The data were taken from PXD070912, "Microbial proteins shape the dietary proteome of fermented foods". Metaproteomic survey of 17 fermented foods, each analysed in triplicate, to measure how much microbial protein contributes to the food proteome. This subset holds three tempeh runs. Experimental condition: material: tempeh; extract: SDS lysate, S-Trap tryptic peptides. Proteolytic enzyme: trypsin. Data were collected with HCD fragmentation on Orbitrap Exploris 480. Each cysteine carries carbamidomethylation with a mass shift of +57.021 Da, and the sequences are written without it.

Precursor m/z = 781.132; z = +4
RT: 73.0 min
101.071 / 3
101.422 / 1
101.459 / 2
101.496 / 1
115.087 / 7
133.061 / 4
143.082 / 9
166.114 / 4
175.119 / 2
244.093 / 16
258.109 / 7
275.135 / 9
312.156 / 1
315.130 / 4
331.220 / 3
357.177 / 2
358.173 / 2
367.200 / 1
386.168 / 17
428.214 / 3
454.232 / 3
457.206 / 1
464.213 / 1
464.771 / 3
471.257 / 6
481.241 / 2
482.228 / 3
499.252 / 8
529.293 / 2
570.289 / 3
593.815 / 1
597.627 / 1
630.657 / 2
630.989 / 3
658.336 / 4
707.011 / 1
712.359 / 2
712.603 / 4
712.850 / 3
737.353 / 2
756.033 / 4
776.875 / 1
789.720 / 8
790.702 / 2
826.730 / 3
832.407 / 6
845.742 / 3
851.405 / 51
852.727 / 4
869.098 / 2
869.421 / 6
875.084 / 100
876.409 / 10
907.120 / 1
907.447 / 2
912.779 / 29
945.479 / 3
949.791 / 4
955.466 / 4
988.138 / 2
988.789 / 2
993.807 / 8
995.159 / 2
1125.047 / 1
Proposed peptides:
1) AADQIAGQTFNDVGRFDEEEGVVNVERR | 99%
PTMs: none | Chemical formula: C131H205N41O48 | Share of listed intensity explained: 81% | Precursor neutral mass: 3120.499 Da | Order not shown by the fragments: N11-D12, G14-D17, G21-E26
Assigned peaks:
101.071 / 3 "immonium Q"
101.422 / 1 "none"
101.459 / 2 "none"
101.496 / 1 "none"
115.087 / 7 "a2"
133.061 / 4 "none"
143.082 / 9 "b2"
166.114 / 4 "y2^2"
175.119 / 2 "y1"
244.093 / 16 "DQ internal"
258.109 / 7 "b3"
275.135 / 9 "none"
312.156 / 1 "none"
315.130 / 4 "ADQ internal"
331.220 / 3 "y2"
357.177 / 2 "DQI internal"
358.173 / 2 "a4"
367.200 / 1 "none"
386.168 / 17 "b4"
428.214 / 3 "ADQI internal"
454.232 / 3 "none"
457.206 / 1 "none"
464.213 / 1 "none"
464.771 / 3 "y8^2"
471.257 / 6 "a5"
481.241 / 2 "b5-H2O"
482.228 / 3 "b5-NH3"
499.252 / 8 "b5"
529.293 / 2 "y9^2"
570.289 / 3 "b6"
593.815 / 1 "y10^2"
597.627 / 1 "y15^3"
630.657 / 2 "y16^3"
630.989 / 3 "y16^3 13C"
658.336 / 4 "y11^2"
707.011 / 1 "y18^3"
712.359 / 2 "none"
712.603 / 4 "none"
712.850 / 3 "none"
737.353 / 2 "b8-H2O"
756.033 / 4 "y19^3"
776.875 / 1 "precursor-NH3^4"
789.720 / 8 "y20^3"
790.702 / 2 "none"
826.730 / 3 "none"
832.407 / 6 "y21^3"
845.742 / 3 "none"
851.405 / 51 "y22^3"
852.727 / 4 "none"
869.098 / 2 "none"
869.421 / 6 "none"
875.084 / 100 "y23^3"
876.409 / 10 "none"
907.120 / 1 "none"
907.447 / 2 "none"
912.779 / 29 "y24^3"
945.479 / 3 "y16^2"
949.791 / 4 "none"
955.466 / 4 "y25^3"
988.138 / 2 "none"
988.789 / 2 "none"
993.807 / 8 "y26^3"
995.159 / 2 "none"
1125.047 / 1 "none"